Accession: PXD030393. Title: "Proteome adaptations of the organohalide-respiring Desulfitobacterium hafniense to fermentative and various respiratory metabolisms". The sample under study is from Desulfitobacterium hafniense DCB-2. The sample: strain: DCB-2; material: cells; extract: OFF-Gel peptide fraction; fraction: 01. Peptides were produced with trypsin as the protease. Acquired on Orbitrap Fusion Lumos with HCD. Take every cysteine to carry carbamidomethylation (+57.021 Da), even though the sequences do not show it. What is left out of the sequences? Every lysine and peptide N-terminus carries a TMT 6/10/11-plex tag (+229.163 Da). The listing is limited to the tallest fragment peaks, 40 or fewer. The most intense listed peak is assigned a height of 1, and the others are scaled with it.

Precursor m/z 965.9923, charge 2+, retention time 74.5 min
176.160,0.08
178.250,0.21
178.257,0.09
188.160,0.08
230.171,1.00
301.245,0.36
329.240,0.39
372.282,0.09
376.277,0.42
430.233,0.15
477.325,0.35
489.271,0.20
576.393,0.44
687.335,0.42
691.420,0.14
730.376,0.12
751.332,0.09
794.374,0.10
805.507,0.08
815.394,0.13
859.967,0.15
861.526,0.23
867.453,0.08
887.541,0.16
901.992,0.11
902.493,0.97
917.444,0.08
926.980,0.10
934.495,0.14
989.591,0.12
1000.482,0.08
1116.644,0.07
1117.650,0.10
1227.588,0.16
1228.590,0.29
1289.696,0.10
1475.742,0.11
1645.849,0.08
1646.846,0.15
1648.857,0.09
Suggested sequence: VCM(+15.99)DQTM(+15.99)LDVTK
P(correct): 99%
Could also be: none in contention
Modifications: oxidation on M3 and oxidation on M7
Formula: C74[13C]8H141N17[15N]2O27S3
Error: +4.4 ppm
Matched intensity: 51%
Bond coverage: 7 of 11
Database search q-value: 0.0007
Protein match: Alanine racemase (Dhaf_1342, B8G280)
Organism: Desulfitobacterium hafniense
Identified fragments: 230.171: intact tag; 576.393: y3+; 687.335: b4-CH4SO+; 376.277: y1+; 329.240: b1+; 301.245: a1+; 477.325: y2+; 489.271: b2+; 887.541: y6-CH4SO+; 691.420: y4+; 815.394: b5-CH4SO+; 1117.650: y8-CH4SO+ 13C; 751.332: b4+; 1116.644: y8-CH4SO+